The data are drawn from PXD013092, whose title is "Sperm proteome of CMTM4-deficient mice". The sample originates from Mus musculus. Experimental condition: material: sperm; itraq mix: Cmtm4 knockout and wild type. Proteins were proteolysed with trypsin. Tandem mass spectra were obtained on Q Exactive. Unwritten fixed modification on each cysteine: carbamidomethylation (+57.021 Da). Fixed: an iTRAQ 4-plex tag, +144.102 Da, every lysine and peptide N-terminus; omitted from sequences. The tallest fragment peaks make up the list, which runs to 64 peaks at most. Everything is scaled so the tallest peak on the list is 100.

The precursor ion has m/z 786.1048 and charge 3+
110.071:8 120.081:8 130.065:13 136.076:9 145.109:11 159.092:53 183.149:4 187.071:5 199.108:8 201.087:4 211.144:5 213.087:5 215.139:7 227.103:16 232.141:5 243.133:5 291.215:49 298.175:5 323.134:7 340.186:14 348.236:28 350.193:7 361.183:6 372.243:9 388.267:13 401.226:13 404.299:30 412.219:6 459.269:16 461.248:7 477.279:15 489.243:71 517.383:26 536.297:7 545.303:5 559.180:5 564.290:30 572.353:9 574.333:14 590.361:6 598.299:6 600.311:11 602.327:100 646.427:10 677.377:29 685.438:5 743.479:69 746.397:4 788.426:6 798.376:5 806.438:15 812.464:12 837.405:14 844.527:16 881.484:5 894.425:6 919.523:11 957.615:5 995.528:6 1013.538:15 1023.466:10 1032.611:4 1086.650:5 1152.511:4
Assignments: b4 at 602.327, b3 at 489.243, y5 at 743.479, Imm-W at 159.092, y1 at 291.215, y2 at 404.299, y3 at 517.383, y6 at 844.527, PE internal at 227.103, b8 at 1013.538, a4 at 574.333, PEL internal at 340.186, b6 at 812.464, tag ion at 145.109, y4 at 646.427, y5^2+ at 372.243, TP internal at 199.108, a3 at 461.248, LT internal at 215.139, PLSN internal at 412.219, PLSNW internal at 598.299, b2 at 361.183, b8-H2O at 995.528, b7-H2O at 881.484, y7 at 957.615, b1 at 232.141, IP internal at 211.144, EL internal at 243.133, PLS internal at 298.175, y8 at 1086.650, IP-CO internal at 183.149, AE internal at 201.087
Peptide call: SEQIPLSNWAELTPELLK
Chance of being right: 0.99
Modifications: only the fixed ones | Formula: C102[13C]6H174N24[15N]2O32 | Monoisotopic mass: 2355.2929 Da | Error: -0.2 ppm | Share of listed intensity explained: 64% | Cleavages seen: 14 of 17 | Measured neutral mass: 2355.293 Da | Stretches of unproven order: P5-L6, S7-N8, W9-A10